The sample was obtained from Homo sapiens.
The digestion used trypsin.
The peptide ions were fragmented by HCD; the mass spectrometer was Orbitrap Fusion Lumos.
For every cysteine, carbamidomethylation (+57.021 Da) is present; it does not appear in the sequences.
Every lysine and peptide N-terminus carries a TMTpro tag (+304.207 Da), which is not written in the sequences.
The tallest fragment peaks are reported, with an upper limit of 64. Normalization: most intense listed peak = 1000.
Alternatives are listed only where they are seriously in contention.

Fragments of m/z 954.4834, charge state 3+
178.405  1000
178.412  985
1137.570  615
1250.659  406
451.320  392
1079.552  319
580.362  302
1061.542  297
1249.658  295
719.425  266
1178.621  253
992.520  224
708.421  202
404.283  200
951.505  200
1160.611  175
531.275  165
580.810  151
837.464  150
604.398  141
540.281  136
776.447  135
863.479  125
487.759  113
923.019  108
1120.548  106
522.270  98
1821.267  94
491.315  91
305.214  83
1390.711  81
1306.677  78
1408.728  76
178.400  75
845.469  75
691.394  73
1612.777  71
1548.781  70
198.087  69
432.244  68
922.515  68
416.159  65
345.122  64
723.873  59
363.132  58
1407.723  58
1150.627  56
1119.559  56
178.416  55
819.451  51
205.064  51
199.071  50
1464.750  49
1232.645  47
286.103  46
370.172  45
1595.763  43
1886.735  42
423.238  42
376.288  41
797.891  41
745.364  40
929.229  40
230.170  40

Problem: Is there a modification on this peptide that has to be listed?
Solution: Yes, the following: oxidation on M14.

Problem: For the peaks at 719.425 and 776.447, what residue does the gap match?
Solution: Delta = 57.022; match: glycine (G) (residue mass 57.021).

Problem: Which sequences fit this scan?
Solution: VSIDGSESVAGTGM[Oxidation]IGENEQEK 0.99

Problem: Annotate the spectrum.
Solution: 451.320 y1, 580.362 y2, 708.421 y3, 837.464 y4, 951.505 y5, 1137.570 y7, 1250.659 y8, 1612.777 y12, 404.283 b1, 491.315 b2, 604.398 b3, 719.425 b4, 776.447 b5, 863.479 b6, 992.520 b7, 1079.552 b8, 1178.621 b9, 1249.658 b10, 1306.677 b11, 1407.723 b12, 1464.750 b13, 691.394 y3-17, 819.451 y4-18, 1119.559 y7-18, 1120.548 y7-17, 1232.645 y8-18, 1390.711 y10-64, 1548.781 y12-64, 1595.763 y12-17, 797.891 y12-18(2+), 845.469 b6-18, 1061.542 b8-18, 1160.611 b9-18, 376.288 a1, 1150.627 a9, 205.064 internal-GM[Oxidation], 363.132 internal-GTGM[Oxidation], 305.214 tag ion, 1408.728 b12 iso1

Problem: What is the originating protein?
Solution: Zinc finger protein 143 (ZNF143, P52747), residues 191 to 212.

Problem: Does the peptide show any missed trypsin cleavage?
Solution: No missed cleavages.

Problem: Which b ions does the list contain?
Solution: b1, b2, b3, b4, b5, b6, b7, b8, b9, b10, b11, b12 and b13.

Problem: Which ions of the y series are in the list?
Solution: y1, y2, y3, y4, y5, y7, y8 and y12.